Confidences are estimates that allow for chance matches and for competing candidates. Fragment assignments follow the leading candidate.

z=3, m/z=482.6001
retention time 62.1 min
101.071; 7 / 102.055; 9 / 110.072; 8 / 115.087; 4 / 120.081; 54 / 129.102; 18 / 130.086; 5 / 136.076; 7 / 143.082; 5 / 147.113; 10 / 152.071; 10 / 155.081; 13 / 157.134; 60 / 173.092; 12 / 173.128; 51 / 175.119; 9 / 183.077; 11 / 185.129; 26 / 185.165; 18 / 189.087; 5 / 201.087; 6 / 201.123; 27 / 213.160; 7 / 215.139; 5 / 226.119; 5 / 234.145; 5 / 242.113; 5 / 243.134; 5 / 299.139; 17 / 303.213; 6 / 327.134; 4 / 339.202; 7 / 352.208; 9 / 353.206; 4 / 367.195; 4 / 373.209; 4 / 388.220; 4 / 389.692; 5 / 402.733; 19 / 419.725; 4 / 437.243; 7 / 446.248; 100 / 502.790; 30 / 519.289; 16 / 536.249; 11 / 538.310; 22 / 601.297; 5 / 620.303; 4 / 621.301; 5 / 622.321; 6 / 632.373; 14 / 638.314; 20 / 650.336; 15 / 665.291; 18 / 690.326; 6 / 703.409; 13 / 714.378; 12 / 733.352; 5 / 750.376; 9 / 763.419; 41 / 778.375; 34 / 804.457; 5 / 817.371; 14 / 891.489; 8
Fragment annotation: 175.12 is y1, 303.21 is y2, 519.29 is y4, 632.37 is y5, 703.41 is y6, 352.21 is y6^2, 804.46 is y7, 402.73 is y7^2, 891.49 is y8, 446.25 is y8^2, 502.79 is y9^2, 538.31 is y10^2, 437.24 is y8-18^2, 373.21 is int(ALST), 102.06 is imm(E)
Peptide candidates:
- [Acetyl]-KEAALSTALSEKR (confidence 85%)
Modified residues: acetylation on the N-terminus; Formula: C61H108N18O22; Theoretical neutral mass: 1444.7886 Da; Error: -7.0 ppm; Explained intensity: 30%; Protein's organism: Homo sapiens; Precursor neutral mass: 1444.778 Da; Residues the ladder does not order: K1-A3, S10-E11

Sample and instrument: Organism(s): Homo sapiens. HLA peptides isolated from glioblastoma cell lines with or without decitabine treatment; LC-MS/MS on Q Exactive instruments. Sample conditions: material: glioblastoma cell line cells. Fragmentation used: HCD.